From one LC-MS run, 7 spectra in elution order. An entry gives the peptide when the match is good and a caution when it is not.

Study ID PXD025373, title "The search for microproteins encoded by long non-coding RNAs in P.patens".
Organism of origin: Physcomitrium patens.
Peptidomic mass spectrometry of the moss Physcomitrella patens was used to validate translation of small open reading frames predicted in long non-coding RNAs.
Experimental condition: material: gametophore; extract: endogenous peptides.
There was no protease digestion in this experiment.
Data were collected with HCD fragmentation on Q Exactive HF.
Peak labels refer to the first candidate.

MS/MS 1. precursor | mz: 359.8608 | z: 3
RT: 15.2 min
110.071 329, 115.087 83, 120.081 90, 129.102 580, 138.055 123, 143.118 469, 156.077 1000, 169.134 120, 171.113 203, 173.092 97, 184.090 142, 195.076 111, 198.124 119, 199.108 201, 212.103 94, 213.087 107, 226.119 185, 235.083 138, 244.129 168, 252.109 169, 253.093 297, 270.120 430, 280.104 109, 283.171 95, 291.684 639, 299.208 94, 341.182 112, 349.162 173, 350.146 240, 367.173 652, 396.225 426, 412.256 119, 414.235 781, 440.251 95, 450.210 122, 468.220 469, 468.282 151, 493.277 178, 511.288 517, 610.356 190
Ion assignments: y_1 +H (156.077), y_2 +N (270.120), y_3 +P (367.173), y_3(2+) (184.090), y_4 +T (468.220), b_2 +GL (171.113), b_3 +K (299.208), b_4 +D (414.235), b_5 +P (511.288), b_6 +V (610.356), y_2-18 (252.109), y_2-17 (253.093), y_3-18 (349.162), y_3-17 (350.146), y_4-18 (450.210), b_4-18 (396.225), b_4-17(2+) (199.108), b_5-18 (493.277), a_2 (143.118), internal PN (212.103), internal DP (213.087), internal KD (244.129), internal KDP (341.182), internal KDPV (440.251), Imm-H (110.071)
Top hit: GLKDPVTPNH, 0.99
Molecular formula: C47H76N14O15; Precursor error: -0.8 ppm; Backbone bonds with an ion: 8 of 9

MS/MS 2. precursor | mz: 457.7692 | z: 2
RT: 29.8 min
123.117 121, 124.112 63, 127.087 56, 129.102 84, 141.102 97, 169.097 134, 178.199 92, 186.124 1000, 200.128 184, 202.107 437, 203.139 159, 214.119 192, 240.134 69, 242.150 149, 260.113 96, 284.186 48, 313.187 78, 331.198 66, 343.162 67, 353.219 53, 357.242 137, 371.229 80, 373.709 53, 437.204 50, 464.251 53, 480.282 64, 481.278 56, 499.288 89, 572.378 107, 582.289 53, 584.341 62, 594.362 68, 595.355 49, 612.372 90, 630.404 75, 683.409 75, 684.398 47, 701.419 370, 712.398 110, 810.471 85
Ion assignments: y_2 +LA (203.139), y_3 +Q (331.198), y_5 +KI (572.378), y_6 +E (701.419), b_2 +NV (214.119), b_3 +E (343.162), b_5 +KI (584.341), b_6 +Q (712.398), y_3-18 (313.187), y_6-18 (683.409), y_6-17 (684.398), a_2 (186.124), internal IQ (242.150), internal EKI-18 (353.219), internal EKI (371.229), internal EKIQ (499.288)
Top hit: NVEKIQLA, 0.75

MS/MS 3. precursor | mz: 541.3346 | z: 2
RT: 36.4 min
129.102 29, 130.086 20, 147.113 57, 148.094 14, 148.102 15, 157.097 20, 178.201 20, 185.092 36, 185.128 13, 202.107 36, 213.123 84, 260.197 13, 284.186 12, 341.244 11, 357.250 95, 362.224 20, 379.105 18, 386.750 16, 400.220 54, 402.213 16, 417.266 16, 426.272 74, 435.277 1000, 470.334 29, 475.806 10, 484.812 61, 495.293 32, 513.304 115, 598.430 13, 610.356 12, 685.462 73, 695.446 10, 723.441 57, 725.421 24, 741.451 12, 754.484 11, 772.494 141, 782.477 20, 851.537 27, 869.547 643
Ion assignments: y_1 +K (147.113), y_2 +L (260.197), y_3 +P (357.250), y_4 +L (470.334), y_5 +K (598.430), y_6 +S (685.462), y_7 +S (772.494), y_7(2+) (386.750), y_8 +P (869.547), y_8(2+) (435.277), y_9(2+) +V (484.812), b_2 +(ac)-AV (213.123), b_7 (725.421), y_1-18 (129.102), y_1-17 (130.086), y_7-18 (754.484), y_8-18 (851.537), y_8-18(2+) (426.272), y_9-18(2+) (475.806), a_2 (185.128), internal PS-28 (157.097), internal PS (185.092), internal PSSK (400.220), internal PSSKL (513.304), internal PSSKLP (610.356)
Top hit: (ac)-AVPSSKLPLK, 0.99
Molecular formula: C50H88N12O14; Precursor error: +0.3 ppm; Backbone bonds with an ion: 9 of 9

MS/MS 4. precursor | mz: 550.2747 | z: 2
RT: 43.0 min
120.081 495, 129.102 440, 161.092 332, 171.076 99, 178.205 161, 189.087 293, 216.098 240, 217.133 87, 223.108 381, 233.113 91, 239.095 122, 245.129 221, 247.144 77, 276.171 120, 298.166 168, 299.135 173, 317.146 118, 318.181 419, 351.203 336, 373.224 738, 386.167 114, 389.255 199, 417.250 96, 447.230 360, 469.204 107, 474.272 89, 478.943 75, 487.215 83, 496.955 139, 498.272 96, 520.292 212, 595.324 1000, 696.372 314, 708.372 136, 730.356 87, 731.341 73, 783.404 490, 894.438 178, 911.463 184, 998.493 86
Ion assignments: y_2 +FG (223.108), y_3 +K (351.203), y_4 +F (498.272), y_5 +P (595.324), y_5(2+) (298.166), y_6 +T (696.372), y_7 +S (783.404), y_8 +Q (911.463), y_9 +S (998.493), b_2 +TS (189.087), b_3 +Q (317.146), y_8-17 (894.438), y_8-18(2+) (447.230), b_2-18 (171.076), b_3-18 (299.135), b_4-18 (386.167), b_5-18 (487.215), b_7-18 (731.341), a_2 (161.092), internal SQ (216.098), internal PF-28 (217.133), internal PF (245.129), internal FK (276.171), internal PFK (373.224), internal TPFK (474.272), internal PFKF (520.292), Imm-F (120.081)
Top hit: TSQSTPFKFG, 0.99
Molecular formula: C50H74N12O16; Precursor error: +0.2 ppm; Backbone bonds with an ion: 8 of 9

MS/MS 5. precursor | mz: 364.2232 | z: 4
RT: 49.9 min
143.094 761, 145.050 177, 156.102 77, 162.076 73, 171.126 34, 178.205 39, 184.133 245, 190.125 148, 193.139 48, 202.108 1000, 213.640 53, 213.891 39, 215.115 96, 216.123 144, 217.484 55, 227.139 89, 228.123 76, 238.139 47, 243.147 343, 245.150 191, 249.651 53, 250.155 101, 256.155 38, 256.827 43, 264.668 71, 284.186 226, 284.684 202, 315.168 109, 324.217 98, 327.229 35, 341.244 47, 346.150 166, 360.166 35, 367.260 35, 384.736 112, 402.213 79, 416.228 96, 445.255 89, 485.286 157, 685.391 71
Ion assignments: none made
Top hit: no confident match

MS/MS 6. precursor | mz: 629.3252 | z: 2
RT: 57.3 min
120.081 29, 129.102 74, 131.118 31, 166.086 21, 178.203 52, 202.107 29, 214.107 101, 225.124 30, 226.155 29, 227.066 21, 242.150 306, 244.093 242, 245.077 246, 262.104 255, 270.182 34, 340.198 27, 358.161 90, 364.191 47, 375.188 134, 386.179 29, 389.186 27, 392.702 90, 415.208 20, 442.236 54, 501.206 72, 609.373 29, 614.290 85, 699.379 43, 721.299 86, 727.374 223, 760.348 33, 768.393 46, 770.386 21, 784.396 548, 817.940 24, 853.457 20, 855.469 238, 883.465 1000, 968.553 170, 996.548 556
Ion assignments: y_2 +QD (262.104), y_3 +L (375.188), b_3 +RND (386.179), b_4 +D (501.206), b_5 +L (614.290), b_6 +L (727.374), b_6(2+) (364.191), b_7 +G (784.396), b_7(2+) (392.702), b_8 +V (883.465), b_8(2+) (442.236), b_9 +L (996.548), y_2-18 (244.093), y_2-17 (245.077), y_3-17 (358.161), a_6 (699.379), a_8 (855.469), a_9 (968.553), internal LQ (242.150), internal LGV (270.182)
Top hit: RNDDLLGVLQD, 0.98
Molecular formula: C52H88N16O20; Precursor error: -0.2 ppm; Backbone bonds with an ion: 7 of 10

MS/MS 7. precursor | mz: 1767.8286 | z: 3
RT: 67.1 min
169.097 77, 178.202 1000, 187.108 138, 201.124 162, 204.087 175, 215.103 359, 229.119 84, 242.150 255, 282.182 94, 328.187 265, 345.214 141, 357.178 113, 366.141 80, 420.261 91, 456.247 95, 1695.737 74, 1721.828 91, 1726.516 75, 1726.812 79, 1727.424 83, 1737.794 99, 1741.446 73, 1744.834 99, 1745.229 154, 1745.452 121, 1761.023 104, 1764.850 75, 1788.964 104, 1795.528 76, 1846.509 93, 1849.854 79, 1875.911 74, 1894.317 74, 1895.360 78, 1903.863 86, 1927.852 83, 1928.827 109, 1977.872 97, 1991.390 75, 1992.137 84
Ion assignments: none made
Top hit: unknown